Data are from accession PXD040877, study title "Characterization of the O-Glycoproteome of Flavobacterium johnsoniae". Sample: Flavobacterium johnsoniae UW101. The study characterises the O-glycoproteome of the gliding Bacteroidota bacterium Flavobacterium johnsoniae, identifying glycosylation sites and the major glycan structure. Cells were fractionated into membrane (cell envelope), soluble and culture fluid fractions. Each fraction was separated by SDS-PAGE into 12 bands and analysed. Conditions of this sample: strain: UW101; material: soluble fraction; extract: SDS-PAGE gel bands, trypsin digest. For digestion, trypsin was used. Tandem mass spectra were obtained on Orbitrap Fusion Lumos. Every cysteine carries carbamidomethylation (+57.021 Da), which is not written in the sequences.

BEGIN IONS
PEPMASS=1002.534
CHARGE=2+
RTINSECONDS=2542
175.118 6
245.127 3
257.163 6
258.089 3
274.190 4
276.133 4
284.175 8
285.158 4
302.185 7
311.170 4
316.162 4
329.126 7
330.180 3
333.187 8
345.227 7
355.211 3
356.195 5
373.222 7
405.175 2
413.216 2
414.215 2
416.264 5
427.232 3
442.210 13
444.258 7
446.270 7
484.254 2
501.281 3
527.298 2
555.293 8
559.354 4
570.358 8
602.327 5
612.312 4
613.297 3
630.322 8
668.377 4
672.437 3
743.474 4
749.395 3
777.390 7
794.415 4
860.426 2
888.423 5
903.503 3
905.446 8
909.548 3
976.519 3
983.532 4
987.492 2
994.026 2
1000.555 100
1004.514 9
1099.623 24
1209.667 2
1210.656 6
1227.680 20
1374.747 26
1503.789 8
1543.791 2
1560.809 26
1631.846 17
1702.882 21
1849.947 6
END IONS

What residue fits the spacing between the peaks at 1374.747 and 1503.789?
For a gap of 129.042, the match is glutamate (E), with residue mass 129.043.

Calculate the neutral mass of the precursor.
It is 2003.053 Da, since (m/z − 1.00728) × 2 gives that value.

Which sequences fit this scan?
(+26.02)-KFAAGEFQVPCALIIGTR (probable, 90%)

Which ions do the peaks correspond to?
1000.555 (y9), 1374.747 (y12), 1560.809 (y14), 1099.623 (y10), 1702.882 (y16), 1227.680 (y11), 1631.846 (y15), 442.210 (internal PCAL), 1004.514 (b9), 555.293 (internal PCALI), 630.322 (b6), 284.175 (b2-H2O), 905.446 (b8), 333.187 (y3), 1503.789 (y13), 373.222 (b3), 345.227 (a3), 444.258 (b4), 302.185 (b2), 777.390 (b7), 446.270 (y4), 329.126 (internal PCA), 1849.947 (y17), 1210.656 (y11-NH3), 175.118 (y1), 356.195 (b3-NH3), 416.264 (a4), 888.423 (b8-NH3), 602.327 (a6), 559.354 (y5), 743.474 (y7), 612.312 (b6-H2O), 983.532 (y9-NH3), 668.377 (internal PCALII), 316.162 (y3-NH3), 274.190 (a2), 276.133 (internal FQ), 285.158 (b2-NH3), 501.281 (b5), 749.395 (a7), 613.297 (b6-NH3), 672.437 (y6), 258.089 (internal PC), 427.232 (b4-NH3), 976.519 (a9), 355.211 (b3-H2O), 903.503 (y8), 1209.667 (y11-H2O), 994.026 (prec-NH3++), 405.175 (internal EFQ), 987.492 (b9-NH3), 1543.791 (y14-NH3), 484.254 (b5-NH3)

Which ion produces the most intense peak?
Peak at m/z 1000.555, assigned y9: the last 9 residues (PCALIIGTR), charge 1+.